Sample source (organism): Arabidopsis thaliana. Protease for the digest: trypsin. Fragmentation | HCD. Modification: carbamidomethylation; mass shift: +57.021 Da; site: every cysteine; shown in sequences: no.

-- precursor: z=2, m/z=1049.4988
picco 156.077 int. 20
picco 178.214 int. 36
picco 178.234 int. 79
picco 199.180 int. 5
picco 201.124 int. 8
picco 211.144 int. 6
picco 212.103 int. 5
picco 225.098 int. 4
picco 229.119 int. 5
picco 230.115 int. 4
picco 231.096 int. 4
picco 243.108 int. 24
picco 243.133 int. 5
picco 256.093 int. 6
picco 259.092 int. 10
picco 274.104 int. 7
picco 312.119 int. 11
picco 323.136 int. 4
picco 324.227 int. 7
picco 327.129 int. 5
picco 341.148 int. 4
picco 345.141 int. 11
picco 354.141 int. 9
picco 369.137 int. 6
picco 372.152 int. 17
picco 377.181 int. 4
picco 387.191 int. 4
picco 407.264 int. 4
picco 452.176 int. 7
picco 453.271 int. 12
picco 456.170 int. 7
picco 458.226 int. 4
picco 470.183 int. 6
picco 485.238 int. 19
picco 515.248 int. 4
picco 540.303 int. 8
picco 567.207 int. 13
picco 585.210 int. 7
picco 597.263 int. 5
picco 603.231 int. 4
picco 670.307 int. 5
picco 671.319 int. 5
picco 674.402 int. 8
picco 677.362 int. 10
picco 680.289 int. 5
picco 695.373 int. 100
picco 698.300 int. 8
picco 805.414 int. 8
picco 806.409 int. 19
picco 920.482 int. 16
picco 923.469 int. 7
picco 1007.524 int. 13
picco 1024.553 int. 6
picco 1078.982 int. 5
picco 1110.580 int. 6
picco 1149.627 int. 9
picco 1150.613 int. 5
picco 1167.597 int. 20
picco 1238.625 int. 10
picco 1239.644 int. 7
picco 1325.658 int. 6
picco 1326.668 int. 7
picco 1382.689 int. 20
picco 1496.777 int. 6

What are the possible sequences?
#1 EEAGTDLGSAGSSLQPLLESH: 0.99

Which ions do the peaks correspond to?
{"695.37": "y6", "243.11": "y2", "156.08": "y1", "1382.69": "y14", "1167.60": "y11", "806.41": "y7-NH3", "485.24": "y4", "372.15": "y3", "453.27": "int(PLLE)", "345.14": "int(AGTD)", "312.12": "b3-H2O", "677.36": "y6-H2O", "1238.63": "y12", "259.09": "b2", "354.14": "y3-H2O", "805.41": "y7-H2O", "201.12": "int(SL)", "540.30": "int(PLLES)", "698.30": "b7-H2O", "274.10": "int(GTD)", "585.21": "b6-H2O", "1326.67": "y13 13C", "324.23": "int(PLL)", "1325.66": "y13", "1110.58": "y10", "211.14": "int(PL)", "369.14": "b4-H2O", "256.09": "int(GTD-H2O)", "470.18": "b5-H2O", "212.10": "int(AGT-H2O)", "243.13": "int(LE)", "229.12": "int(DL)", "603.23": "b6", "231.10": "a2", "225.10": "y2-H2O", "230.12": "int(AGT)"}

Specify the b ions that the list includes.
b2 and b6.

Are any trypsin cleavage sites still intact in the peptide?
None present.